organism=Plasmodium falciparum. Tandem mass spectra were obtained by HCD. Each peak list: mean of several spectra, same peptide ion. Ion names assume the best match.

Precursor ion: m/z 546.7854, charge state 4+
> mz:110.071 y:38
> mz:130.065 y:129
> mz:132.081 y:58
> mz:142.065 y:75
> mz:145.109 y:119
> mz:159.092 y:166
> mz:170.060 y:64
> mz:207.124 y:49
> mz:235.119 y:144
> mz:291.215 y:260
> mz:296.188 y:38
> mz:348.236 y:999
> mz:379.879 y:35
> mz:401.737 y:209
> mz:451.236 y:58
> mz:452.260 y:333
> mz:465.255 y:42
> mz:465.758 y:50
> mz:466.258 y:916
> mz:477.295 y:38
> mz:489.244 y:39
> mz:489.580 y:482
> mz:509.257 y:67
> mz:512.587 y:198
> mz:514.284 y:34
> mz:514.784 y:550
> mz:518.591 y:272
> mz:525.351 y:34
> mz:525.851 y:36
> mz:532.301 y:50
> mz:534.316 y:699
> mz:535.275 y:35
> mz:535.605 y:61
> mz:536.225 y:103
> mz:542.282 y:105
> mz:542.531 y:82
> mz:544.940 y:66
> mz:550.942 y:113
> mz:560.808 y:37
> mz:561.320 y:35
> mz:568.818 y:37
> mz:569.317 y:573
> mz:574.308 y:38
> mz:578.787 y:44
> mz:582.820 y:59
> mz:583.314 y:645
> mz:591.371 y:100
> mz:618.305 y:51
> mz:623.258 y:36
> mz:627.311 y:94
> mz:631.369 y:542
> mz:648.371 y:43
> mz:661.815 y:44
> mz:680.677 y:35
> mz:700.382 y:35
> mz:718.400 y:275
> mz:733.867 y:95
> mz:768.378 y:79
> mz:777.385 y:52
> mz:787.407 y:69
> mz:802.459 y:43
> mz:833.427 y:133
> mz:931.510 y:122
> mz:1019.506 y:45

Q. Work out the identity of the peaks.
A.
291.22	y1
348.24	y2
534.32	y3
631.37	y4
718.40	y5
833.43	y6
1019.51	y7
578.79	y8++
627.31	y9++
591.37	b3
296.19	b3++
802.46	b5
401.74	b5++
931.51	b6
466.26	b6++
514.78	b7++
583.31	b8++
451.24	b9+++
733.87	b10++
489.58	b10+++
777.39	b11++
518.59	b11+++
550.94	b12+++
618.31	y9-H2O++
574.31	b8-H2O++
768.38	b11-H2O++
542.28	p-H2O++++
542.53	p-NH3++++
207.12	internal PH-CO
235.12	internal PH
536.23	internal PHWD
623.26	internal PHWDS
110.07	immonium H
159.09	immonium W
145.11	cleaved tag

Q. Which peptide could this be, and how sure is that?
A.
1) (itraq4)-SSK(itraq4)PNEPHWDSPWGK(itraq4): 0.99

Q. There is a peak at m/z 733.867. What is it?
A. The m/z 733.867 peak is b10++, meaning the first 10 residues (SSKPNEPHWD), charge 2+.

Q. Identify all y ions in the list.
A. y1, y2, y3, y4, y5, y6, y7, y8 and y9.

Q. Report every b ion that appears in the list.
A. b3, b5, b6, b7, b8, b9, b10, b11 and b12.